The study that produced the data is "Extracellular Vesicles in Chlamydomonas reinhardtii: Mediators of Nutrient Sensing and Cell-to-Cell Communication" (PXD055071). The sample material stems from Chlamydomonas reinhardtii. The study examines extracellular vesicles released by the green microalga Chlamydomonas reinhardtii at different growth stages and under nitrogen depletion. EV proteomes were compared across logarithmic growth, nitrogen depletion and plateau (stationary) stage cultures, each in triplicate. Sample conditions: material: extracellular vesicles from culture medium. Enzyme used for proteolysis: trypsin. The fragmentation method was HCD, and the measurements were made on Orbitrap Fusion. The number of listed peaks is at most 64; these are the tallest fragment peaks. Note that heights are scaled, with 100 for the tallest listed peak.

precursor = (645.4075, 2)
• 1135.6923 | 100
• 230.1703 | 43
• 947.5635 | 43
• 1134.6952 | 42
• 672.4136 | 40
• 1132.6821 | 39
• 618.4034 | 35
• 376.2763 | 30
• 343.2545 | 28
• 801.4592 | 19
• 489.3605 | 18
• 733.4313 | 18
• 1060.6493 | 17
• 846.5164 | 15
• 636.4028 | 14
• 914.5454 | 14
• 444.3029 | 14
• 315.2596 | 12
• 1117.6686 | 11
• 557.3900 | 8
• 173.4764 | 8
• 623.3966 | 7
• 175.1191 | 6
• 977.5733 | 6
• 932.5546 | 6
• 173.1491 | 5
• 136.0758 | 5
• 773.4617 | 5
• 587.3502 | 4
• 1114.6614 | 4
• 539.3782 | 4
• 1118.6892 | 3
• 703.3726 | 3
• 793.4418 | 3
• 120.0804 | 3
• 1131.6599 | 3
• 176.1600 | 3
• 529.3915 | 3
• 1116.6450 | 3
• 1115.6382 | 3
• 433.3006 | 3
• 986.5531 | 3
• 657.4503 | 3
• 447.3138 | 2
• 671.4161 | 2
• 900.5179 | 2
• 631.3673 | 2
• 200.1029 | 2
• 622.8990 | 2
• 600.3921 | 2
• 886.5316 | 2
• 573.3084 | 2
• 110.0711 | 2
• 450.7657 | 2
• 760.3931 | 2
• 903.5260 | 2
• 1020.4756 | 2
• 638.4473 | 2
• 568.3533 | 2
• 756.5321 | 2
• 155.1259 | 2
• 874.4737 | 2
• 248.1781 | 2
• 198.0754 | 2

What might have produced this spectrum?
* (+229.16)-LTLDELK(+229.16), firm, 99%

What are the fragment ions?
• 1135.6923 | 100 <unknown>
• 230.1703 | 43 <cleaved tag>
• 947.5635 | 43 <y(6)>
• 1134.6952 | 42 <unknown>
• 672.4136 | 40 <b(4)>
• 1132.6821 | 39 <unknown>
• 618.4034 | 35 <y(3)>
• 376.2763 | 30 <y(1)>
• 343.2545 | 28 <b(1)>
• 801.4592 | 19 <b(5)>
• 489.3605 | 18 <y(2)>
• 733.4313 | 18 <y(4)>
• 1060.6493 | 17 <unknown>
• 846.5164 | 15 <y(5)>
• 636.4028 | 14 <parent-H2O++>
• 914.5454 | 14 <b(6)>
• 444.3029 | 14 <b(2)>
• 315.2596 | 12 <a(1)>
• 1117.6686 | 11 <unknown>
• 557.3900 | 8 <b(3)>
• 173.4764 | 8 <unknown>
• 623.3966 | 7 <unknown>
• 175.1191 | 6 <unknown>
• 977.5733 | 6 <unknown>
• 932.5546 | 6 <unknown>
• 173.1491 | 5 <unknown>
• 136.0758 | 5 <unknown>
• 773.4617 | 5 <a(5)>
• 587.3502 | 4 <unknown>
• 1114.6614 | 4 <unknown>
• 539.3782 | 4 <b(3)-H2O>
• 1118.6892 | 3 <unknown>
• 703.3726 | 3 <unknown>
• 793.4418 | 3 <unknown>
• 120.0804 | 3 <unknown>
• 1131.6599 | 3 <unknown>
• 176.1600 | 3 <unknown>
• 529.3915 | 3 <a(3)>
• 1116.6450 | 3 <unknown>
• 1115.6382 | 3 <unknown>
• 433.3006 | 3 <unknown>
• 986.5531 | 3 <unknown>
• 657.4503 | 3 <unknown>
• 447.3138 | 2 <unknown>
• 671.4161 | 2 <unknown>
• 900.5179 | 2 <unknown>
• 631.3673 | 2 <unknown>
• 200.1029 | 2 <unknown>
• 622.8990 | 2 <unknown>
• 600.3921 | 2 <y(3)-H2O>
• 886.5316 | 2 <unknown>
• 573.3084 | 2 <unknown>
• 110.0711 | 2 <unknown>
• 450.7657 | 2 <unknown>
• 760.3931 | 2 <unknown>
• 903.5260 | 2 <unknown>
• 1020.4756 | 2 <unknown>
• 638.4473 | 2 <unknown>
• 568.3533 | 2 <unknown>
• 756.5321 | 2 <unknown>
• 155.1259 | 2 <unknown>
• 874.4737 | 2 <unknown>
• 248.1781 | 2 <unknown>
• 198.0754 | 2 <unknown>

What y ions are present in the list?
y1, y2, y3, y4, y5 and y6.